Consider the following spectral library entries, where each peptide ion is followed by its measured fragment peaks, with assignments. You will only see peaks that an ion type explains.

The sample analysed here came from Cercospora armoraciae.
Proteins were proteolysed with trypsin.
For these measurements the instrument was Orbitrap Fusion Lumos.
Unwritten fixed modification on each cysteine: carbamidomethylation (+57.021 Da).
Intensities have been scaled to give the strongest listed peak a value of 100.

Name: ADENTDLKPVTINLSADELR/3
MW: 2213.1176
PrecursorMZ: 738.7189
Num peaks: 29
158.093 5 y(1)-NH3
159.076 8 a(2)
175.119 18 y(1)
200.140 10 IN-CO internal
215.139 6 TI internal
216.098 15 NT internal
226.083 6 EN-H2O internal
228.133 14 IN internal
242.187 5 LK internal
244.093 9 EN internal
288.203 33 y(2)
329.181 5 TIN internal
331.125 7 NTD internal
417.246 30 y(3)
426.271 5 KPVT internal
525.304 5 PVTIN internal
532.275 15 y(4)
603.310 34 y(5)
690.342 100 y(6)
728.411 6 y(13)^2
741.304 8 b(7)-H2O
803.424 40 y(7)
900.443 16 y(8)-NH3
917.470 62 y(8)
1030.559 10 y(9)
1114.569 5 y(10)-NH3
1131.593 14 y(10)
1310.698 10 y(12)-NH3
1327.721 35 y(12)
Probability correct: 0.90

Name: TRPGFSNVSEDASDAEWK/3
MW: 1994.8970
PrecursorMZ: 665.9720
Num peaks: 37
120.081 27 imm. F
129.103 3 y(1)-H2O
147.113 11 y(1)
155.082 9 PG internal
159.089 17 imm. W
187.072 4 DA internal
189.088 9 SE-CO internal
201.088 4 AE internal
217.083 11 SE internal
241.129 29 b(2)-NH3
258.156 25 b(2)
274.104 3 DAS internal
302.150 4 PGF internal
332.111 10 SED internal
333.193 40 y(2)
371.686 4 b(7)-H2O^2
380.692 11 b(7)^2
430.227 11 b(8)^2
444.226 14 y(3)-H2O
503.226 5 PGFSN internal
531.308 5 a(5)
533.273 20 y(4)
559.299 12 b(5)
628.320 4 b(6)-H2O
646.328 13 b(6)
648.296 4 y(5)
732.380 25 a(7)
735.333 20 y(6)
743.354 3 b(7)-NH3
760.373 100 b(7)
806.375 21 y(7)
831.445 32 a(8)
859.443 10 b(8)
921.398 21 y(8)
1050.437 11 y(9)
1119.452 4 y(10)-H2O
1137.472 16 y(10)
Probability correct: 0.99